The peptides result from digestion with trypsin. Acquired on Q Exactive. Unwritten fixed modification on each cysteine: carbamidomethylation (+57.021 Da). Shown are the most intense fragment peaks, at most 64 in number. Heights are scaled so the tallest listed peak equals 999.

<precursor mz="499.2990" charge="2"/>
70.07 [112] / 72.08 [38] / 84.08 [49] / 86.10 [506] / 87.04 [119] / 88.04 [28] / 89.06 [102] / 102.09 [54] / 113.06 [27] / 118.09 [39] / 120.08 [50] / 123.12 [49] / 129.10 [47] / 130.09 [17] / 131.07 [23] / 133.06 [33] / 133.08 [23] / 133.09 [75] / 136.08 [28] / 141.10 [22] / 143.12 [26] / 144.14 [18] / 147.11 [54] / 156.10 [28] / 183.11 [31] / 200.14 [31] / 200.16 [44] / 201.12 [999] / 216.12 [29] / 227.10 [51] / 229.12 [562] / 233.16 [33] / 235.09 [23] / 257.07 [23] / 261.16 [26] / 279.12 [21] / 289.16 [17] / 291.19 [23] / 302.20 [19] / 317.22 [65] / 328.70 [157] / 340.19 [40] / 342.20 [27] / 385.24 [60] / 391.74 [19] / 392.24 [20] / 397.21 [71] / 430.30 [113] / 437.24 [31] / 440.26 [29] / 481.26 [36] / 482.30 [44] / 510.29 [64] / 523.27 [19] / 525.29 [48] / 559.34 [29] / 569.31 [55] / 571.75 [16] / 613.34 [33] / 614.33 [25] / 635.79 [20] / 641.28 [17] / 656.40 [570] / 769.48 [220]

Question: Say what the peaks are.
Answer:
- 147.11: y1
- 317.22: y3
- 430.30: y4
- 559.34: y5
- 656.40: y6
- 328.70: y6 2+
- 769.48: y7
- 385.24: y7 2+
- 229.12: b2
- 342.20: b3
- 129.10: y1-H2O
- 130.09: y1-NH3
- 88.04: a1
- 201.12: a2
- 227.10: internal PE
- 340.19: internal LPE
- 397.21: internal PELG
- 510.29: internal PELGI
- 70.07: P immonium
- 84.08: K-NH3 immonium
- 86.10: L/I immonium

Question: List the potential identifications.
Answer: DILPELGIK - firm

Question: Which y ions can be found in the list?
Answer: y1, y3, y4, y5, y6 and y7.